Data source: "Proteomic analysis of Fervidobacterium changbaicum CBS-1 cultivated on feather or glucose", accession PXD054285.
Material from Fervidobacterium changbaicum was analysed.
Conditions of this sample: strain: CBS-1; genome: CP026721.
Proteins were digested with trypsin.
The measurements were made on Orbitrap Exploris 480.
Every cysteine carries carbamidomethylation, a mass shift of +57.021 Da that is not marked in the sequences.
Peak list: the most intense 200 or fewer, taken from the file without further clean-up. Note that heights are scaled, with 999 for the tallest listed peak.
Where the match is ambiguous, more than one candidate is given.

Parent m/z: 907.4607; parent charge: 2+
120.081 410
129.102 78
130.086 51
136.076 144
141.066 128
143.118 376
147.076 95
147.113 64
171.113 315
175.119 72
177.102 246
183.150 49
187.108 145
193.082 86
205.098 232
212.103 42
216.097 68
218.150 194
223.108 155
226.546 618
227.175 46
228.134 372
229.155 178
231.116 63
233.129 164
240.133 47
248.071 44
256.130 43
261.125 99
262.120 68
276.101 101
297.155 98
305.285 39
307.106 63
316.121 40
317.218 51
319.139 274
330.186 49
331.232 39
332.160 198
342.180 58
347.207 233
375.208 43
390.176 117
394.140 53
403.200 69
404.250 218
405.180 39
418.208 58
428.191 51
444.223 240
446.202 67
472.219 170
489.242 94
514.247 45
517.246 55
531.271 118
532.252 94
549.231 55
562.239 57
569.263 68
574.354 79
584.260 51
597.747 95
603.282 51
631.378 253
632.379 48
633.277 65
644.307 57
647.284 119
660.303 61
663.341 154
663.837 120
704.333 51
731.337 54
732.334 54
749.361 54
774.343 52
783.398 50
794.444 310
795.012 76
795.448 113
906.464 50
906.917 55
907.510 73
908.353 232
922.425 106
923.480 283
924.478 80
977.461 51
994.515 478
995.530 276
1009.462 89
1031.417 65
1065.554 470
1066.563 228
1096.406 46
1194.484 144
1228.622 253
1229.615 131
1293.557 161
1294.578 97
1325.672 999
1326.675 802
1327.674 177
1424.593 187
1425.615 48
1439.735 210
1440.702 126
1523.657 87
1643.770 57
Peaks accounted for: y1 = 147.113, y2 = 218.150, y3 = 317.218, y4 = 404.250, y6 = 574.354, y7 = 631.378, y8 = 794.444, y9 = 923.480, y10 = 994.515, y11 = 1065.554, y12 = 1228.622, y13 = 1325.672, y13²⁺ = 663.341, b2 = 171.113, b3 = 228.134, b4 = 375.208, b5 = 489.242, b7 = 749.361, y1-H2O = 129.102, y1-NH3 = 130.086, b5-NH3 = 472.219, b7-NH3 = 732.334, a2 = 143.118, a4 = 347.207, internal-GF-CO = 177.102, internal-SV = 187.108, internal-GF = 205.098, internal-NP = 212.103, internal-PY-CO = 233.129, internal-PY = 261.125, internal-FN = 262.120, internal-GFN = 319.139, internal-PYA = 332.160, internal-PYAA = 403.200, internal-VGFN = 418.208, internal-NPYA = 446.202, imm(F) = 120.081, imm(Y) = 136.076, y7 isotope = 632.379, y13²⁺ isotope = 663.837, y8 isotope = 795.448, y9 isotope = 924.478, y11 isotope = 1066.563, y12 isotope = 1229.615, y13 isotope = 1326.675, y13 2nd isotope = 1327.674
Interpretation: AVGFNPYAAEYGGISVAK
Confidence: 99%
Elemental formula: C84H124N20O25
Precursor mass error: +1.2 ppm
Explained intensity: 61%
Bonds covered: 15 of 17
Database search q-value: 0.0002
Protein match: ABC transporter permease (CBS1_08015, A0ABX5QVH9)
Residues: 218-235
Precursor neutral mass: 1812.907 Da